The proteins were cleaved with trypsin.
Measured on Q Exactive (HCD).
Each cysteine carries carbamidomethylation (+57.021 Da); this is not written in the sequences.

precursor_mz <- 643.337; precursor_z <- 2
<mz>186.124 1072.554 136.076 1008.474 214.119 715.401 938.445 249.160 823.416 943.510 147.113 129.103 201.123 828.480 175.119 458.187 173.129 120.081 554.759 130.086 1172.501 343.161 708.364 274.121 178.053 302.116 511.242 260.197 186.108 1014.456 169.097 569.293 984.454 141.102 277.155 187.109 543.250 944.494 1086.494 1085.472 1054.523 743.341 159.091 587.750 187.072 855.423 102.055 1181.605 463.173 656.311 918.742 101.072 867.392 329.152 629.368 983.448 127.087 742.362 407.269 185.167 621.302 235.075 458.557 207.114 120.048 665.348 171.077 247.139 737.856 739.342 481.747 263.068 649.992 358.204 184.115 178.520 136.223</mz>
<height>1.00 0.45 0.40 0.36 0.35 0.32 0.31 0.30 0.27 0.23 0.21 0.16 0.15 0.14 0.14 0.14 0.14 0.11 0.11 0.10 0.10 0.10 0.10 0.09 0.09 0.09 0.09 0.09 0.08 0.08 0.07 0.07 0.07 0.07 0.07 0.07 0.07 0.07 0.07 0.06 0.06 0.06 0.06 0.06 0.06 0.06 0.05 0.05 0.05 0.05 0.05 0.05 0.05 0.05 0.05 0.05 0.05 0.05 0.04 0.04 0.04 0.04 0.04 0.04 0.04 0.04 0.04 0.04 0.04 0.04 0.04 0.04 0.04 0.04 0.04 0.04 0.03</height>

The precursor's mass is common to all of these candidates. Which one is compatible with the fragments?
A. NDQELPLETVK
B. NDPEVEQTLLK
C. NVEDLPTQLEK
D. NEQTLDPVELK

Option C, NVEDLPTQLEK. Per candidate, the matched b and y ions number 1 for A, 2 for B, 9 for C and 2 for D.

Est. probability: 0.98
Peak assignments: 147.113 [y1], 715.401 [y6], 358.204 [y6^2+], 828.480 [y7], 943.510 [y8], 1072.554 [y9], 214.119 [b2], 343.161 [b3], 458.187 [b4], 129.103 [y1-H2O], 130.086 [y1-NH3], 186.124 [a2], 569.293 [int(PTQLE)], 101.072 [Q immonium], 102.055 [E immonium]